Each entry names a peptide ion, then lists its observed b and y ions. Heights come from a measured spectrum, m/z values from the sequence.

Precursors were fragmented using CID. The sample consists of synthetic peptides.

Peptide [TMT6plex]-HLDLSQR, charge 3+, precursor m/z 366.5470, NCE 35
175.119 6 y1
184.118 4 b1(2+)
240.660 5 b2(2+)
252.150 3 y4(2+)
298.174 100 b3(2+)
303.178 9 y2
354.716 21 b4(2+)
367.229 2 b1
390.210 40 y3
398.232 4 b5(2+)
462.261 3 b6(2+)
480.313 5 b2
503.294 41 y4
595.340 15 b3
618.321 20 y5
731.405 1 y6

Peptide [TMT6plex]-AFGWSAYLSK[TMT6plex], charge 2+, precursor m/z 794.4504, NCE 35
301.207 37 b1
376.276 34 y1
448.276 35 b2
449.266 4 y6(2+)
463.308 63 y2
505.297 45 b3
570.816 1 y8(2+)
576.392 55 y3
644.350 3 y9(2+)
691.377 56 b4
739.455 68 y4
778.409 40 b5
810.492 49 y5
849.446 47 b6
897.524 100 y6
1012.509 54 b7
1083.604 28 y7
1125.593 44 b8
1140.625 70 y8
1212.625 20 b9
1287.693 51 y9

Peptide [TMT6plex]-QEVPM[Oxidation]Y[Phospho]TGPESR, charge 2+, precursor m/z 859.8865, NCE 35
262.151 10 y2
358.229 17 b1
487.271 70 b2
488.246 19 y4
545.268 12 y5
567.220 1 y9(2+)
586.340 100 b3
646.315 7 y6
683.393 1 b4
830.428 10 b5
889.345 4 y7
1036.380 3 y8
1073.458 4 b6
1133.433 74 y9
1174.505 3 b7
1231.527 5 b8
1232.502 23 y10
1361.544 2 y11
1457.622 13 b10
1544.654 2 b11

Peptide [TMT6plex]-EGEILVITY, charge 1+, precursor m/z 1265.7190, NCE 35
416.234 1 b2
545.277 18 b3
658.361 24 b4
771.445 57 b5
870.513 100 b6
983.597 87 b7
1084.645 40 b8

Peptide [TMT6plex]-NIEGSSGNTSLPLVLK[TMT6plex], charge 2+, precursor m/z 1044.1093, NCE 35
344.213 11 b1
376.276 23 y1
457.297 10 b2
489.360 26 y2
586.340 24 b3
588.428 15 y3
643.361 10 b4
701.512 2 y4
730.393 10 b5
798.565 100 y5
817.425 10 b6
874.447 6 b7
911.649 14 y6
988.490 15 b8
998.681 12 y7
1089.537 9 b9
1099.729 11 y8
1176.569 21 b10
1213.772 3 y9
1270.793 11 y10
1289.653 53 b11
1357.825 8 y11
1386.706 1 b12
1444.857 4 y12
1499.790 12 b13
1501.879 23 y13
1598.859 17 b14
1630.921 9 y14
1711.943 8 b15
1744.005 3 y15

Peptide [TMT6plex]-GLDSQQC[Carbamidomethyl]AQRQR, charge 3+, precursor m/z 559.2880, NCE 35
175.119 5 y1
230.143 3 y3(2+)
287.192 1 b1
303.178 4 y2
329.691 1 y5(2+)
400.276 5 b2
409.706 1 y6(2+)
459.279 2 y3
473.735 4 y7(2+)
515.303 60 b3
537.765 28 y8(2+)
581.281 100 y9(2+)
587.337 2 y4
602.335 7 b4
638.794 3 y10(2+)
658.374 2 y5
687.343 14 b10(2+)
695.336 3 y11(2+)
730.393 11 b5
751.373 22 b11(2+)
858.452 4 b6